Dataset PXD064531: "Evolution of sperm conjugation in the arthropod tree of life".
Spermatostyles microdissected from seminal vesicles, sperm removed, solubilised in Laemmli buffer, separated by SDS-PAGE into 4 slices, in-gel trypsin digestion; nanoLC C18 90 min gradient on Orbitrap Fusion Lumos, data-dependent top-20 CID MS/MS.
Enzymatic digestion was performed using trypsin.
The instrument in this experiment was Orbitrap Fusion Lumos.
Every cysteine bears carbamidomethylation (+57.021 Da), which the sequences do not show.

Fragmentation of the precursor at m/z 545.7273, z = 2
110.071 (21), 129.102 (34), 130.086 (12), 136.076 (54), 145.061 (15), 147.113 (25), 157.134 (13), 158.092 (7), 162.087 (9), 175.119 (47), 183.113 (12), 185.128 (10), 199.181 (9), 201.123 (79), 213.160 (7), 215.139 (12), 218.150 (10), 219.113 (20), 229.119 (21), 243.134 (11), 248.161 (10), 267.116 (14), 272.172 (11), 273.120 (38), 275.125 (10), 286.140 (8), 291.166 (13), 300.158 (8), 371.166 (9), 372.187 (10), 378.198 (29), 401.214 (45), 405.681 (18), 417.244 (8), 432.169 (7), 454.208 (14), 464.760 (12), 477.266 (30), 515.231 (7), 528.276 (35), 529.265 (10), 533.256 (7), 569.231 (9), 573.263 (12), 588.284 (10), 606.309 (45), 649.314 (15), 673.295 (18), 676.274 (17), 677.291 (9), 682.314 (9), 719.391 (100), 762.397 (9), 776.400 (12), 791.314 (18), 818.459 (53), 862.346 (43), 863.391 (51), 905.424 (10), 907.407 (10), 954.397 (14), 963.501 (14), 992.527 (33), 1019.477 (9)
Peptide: DIADCDPER (prob. 99%)
Monoisotopic mass: 1089.4397 Da; Mass error: +0.3 ppm; Explained intensity: 22%; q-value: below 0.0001; Precursor neutral mass: 1089.440 Da; Residues whose order the peaks leave open: D1-I2, C5-D6, P7-E8
Peak annotations: 201.123 a2, 175.119 y1, 401.214 y3, 862.346 y7, 229.119 b2, 791.314 y6, 676.274 y5, 300.158 b3, 158.092 y1-NH3
Likely co-fragmented peptide: SGQVLEVSGSK (2+), giving 145.061 b2, 147.113 y1, 273.120 b3, 291.166 y3, 372.187 b4, 378.198 y4, 477.266 y5, 606.309 y6, 719.391 y7, 818.459 y8